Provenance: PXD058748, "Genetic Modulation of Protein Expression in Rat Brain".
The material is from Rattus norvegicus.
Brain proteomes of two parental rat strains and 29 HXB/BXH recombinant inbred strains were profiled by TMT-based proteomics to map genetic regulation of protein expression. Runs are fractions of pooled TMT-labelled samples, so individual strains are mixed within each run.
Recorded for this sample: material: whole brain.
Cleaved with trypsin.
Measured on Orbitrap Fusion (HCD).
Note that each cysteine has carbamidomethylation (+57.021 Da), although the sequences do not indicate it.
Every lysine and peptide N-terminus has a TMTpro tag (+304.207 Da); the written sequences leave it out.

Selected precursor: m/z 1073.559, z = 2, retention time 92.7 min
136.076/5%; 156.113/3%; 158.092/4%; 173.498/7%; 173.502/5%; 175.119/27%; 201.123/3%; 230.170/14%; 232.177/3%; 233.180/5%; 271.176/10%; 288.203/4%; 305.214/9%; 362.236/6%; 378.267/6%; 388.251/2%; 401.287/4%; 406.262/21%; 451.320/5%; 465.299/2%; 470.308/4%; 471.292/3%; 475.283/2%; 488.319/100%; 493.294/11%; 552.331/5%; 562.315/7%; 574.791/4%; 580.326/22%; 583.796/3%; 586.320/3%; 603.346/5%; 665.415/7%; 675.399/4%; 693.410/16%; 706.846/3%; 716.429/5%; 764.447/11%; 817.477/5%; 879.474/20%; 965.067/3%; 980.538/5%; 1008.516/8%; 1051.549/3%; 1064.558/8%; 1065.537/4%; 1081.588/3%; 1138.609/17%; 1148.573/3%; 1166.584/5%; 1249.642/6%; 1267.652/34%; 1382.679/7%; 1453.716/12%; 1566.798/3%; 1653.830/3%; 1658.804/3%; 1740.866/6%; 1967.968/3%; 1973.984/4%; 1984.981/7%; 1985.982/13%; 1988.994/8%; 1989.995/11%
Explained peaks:
mz,ion
136.076,immonium Y
158.092,y1-NH3
175.119,y1
201.123,int. SI
271.176,y2-NH3
288.203,y2
305.214,intact tag
378.267,a1
401.287,y3
406.262,b1
465.299,a2
470.308,y4-H2O
471.292,y4-NH3
475.283,b2-H2O
488.319,y4
493.294,b2
552.331,a3
562.315,b3-H2O
580.326,b3
586.320,y5-NH3
603.346,y5
665.415,a4
675.399,b4-H2O
693.410,b4
716.429,y6
764.447,b5
817.477,y7
879.474,b6
980.538,y8
1008.516,b7
1064.558,p-H2O^2
1065.537,b8
1081.588,y9
1138.609,y10
1148.573,b9-H2O
1166.584,b9
1249.642,y11-H2O
1267.652,y11
1382.679,y12
1453.716,y13
1566.798,y14
1653.830,y15
1658.804,b13
1740.866,y16
Proposed sequence: TSSIADEGTYTLDSILR, probability 99%
Molecular formula: C86[13C]7H153N21[15N]2O34 | Intensity explained: 80% | Protein's organism: Rattus norvegicus | Measured neutral mass: 2145.103 Da